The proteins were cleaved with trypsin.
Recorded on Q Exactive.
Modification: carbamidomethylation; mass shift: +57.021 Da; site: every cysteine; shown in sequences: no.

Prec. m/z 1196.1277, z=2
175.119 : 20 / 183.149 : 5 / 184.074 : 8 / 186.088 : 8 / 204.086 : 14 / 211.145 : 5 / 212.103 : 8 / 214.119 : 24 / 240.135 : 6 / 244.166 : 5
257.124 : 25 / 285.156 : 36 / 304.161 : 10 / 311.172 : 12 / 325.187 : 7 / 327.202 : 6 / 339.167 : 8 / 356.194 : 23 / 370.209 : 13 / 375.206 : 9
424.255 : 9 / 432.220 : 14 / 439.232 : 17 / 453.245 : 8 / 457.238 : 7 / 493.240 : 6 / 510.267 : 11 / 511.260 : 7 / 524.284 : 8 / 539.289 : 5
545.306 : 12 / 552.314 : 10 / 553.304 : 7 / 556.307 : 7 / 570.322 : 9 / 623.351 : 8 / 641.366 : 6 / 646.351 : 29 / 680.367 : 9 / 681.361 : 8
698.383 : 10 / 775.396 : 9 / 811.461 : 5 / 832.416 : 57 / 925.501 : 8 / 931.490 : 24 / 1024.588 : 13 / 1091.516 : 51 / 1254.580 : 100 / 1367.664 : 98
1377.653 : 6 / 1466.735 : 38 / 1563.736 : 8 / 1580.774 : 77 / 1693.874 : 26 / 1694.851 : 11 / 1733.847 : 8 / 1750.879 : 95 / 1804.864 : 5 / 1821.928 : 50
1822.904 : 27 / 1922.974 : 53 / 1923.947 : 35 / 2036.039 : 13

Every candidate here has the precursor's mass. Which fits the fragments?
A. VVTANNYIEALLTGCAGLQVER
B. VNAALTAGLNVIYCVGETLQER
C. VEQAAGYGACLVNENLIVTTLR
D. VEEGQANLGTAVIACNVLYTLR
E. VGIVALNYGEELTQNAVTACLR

Result: B, VNAALTAGLNVIYCVGETLQER. Compare the matched b and y ions: 2 for A, 27 for B, 1 for C, 2 for D and 1 for E.

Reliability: 0.90
Marked peaks: y1 = 175.119, int(NA) = 186.088, b2 = 214.119, int(NAA) = 257.124, b3 = 285.156, y2 = 304.161, int(LNV) = 327.202, b4-NH3 = 339.167, b4 = 356.194, int(NAAL) = 370.209, y3 = 432.220, y4 = 545.306, b6-H2O = 552.314, b6-NH3 = 553.304, b6 = 570.322, b7-H2O = 623.351, b7 = 641.366, y5 = 646.351, b8-H2O = 680.367, b8-NH3 = 681.361, b8 = 698.383, y6 = 775.396, b9 = 811.461, y7 = 832.416, b10 = 925.501, y8 = 931.490, b11 = 1024.588, y9 = 1091.516, y10 = 1254.580, y11 = 1367.664, y12 = 1466.735, y13-NH3 = 1563.736, y13 = 1580.774, y14 = 1693.874, y15-NH3 = 1733.847, y15 = 1750.879, y16 = 1821.928, y17 = 1922.974, y18 = 2036.039